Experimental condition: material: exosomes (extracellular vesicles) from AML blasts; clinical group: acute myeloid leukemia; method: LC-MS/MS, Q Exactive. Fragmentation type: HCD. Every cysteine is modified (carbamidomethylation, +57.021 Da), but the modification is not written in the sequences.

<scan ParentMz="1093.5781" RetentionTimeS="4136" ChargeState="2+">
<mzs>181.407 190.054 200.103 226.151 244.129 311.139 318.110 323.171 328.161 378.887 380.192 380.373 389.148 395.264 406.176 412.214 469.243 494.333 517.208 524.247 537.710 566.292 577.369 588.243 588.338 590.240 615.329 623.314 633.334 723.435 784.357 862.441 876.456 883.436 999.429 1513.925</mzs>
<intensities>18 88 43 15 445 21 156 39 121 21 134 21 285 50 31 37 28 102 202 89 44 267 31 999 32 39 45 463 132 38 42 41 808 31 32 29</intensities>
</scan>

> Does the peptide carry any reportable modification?
The answer is yes: acetylation on the N-terminus and oxidation on M1.

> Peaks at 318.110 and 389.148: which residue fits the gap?
A difference of 71.038 is observed; it matches alanine (A), residue mass 71.037.

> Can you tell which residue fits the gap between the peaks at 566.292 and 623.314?
Measured gap 57.022 versus residue mass 57.021: a match to glycine (G).

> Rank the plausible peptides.
[+42.0106]-M[+15.9949]QAQAPVVVVTQPGVGPGPAPQ - very strong, 99%

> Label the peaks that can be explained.
588.24 = b5, 876.46 = y10, 623.31 = y7, 244.13 = y2, 389.15 = b3, 566.29 = y6, 517.21 = b4, 318.11 = b2, 328.16 = internal QAQ, 494.33 = internal PVVVV, 524.25 = b5-64, 190.05 = b1, 395.26 = internal PVVV, 200.10 = internal QA, 784.36 = b7, 323.17 = internal PGPA, 412.21 = y4, 883.44 = b8, 469.24 = y5